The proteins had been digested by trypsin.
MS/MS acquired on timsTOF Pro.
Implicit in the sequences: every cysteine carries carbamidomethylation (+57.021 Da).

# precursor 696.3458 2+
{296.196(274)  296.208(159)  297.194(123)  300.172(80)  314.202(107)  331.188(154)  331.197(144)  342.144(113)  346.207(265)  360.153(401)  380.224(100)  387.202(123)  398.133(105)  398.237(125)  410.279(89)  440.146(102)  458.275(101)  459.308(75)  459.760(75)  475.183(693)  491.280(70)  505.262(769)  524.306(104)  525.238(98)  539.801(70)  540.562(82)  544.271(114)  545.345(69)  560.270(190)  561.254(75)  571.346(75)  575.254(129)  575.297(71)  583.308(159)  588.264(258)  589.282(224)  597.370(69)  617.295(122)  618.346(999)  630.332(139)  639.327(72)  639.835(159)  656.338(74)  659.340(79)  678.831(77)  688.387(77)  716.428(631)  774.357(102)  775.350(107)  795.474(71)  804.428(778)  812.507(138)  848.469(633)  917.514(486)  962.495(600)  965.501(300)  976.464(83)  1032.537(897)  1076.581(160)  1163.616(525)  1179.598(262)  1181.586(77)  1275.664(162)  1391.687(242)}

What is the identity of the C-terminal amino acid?
Lysine [K].

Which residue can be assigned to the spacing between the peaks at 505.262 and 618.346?
The spacing of 113.084 matches leucine or isoleucine (L/I), whose residue mass is 113.084.

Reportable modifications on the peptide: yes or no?
No, there is none to report.

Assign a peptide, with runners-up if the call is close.
1) DPFDLWLSSSPK: 0.99

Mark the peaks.
618.346 [y6]; 1032.537 [y9]; 804.428 [y7]; 505.262 [y5]; 475.183 [b4]; 917.514 [y8]; 360.153 [b3]; 1179.598 [y10]; 588.264 [b5]; 1391.687 [precursor]; 560.270 [a5]; 331.197 [y3]; 387.202 [internal-WLS]; 342.144 [b3-H2O]; 774.357 [b6]; 300.172 [internal-LW]

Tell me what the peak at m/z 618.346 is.
That peak, m/z 618.346, is y6: the last 6 residues (LSSSPK), charge 1+.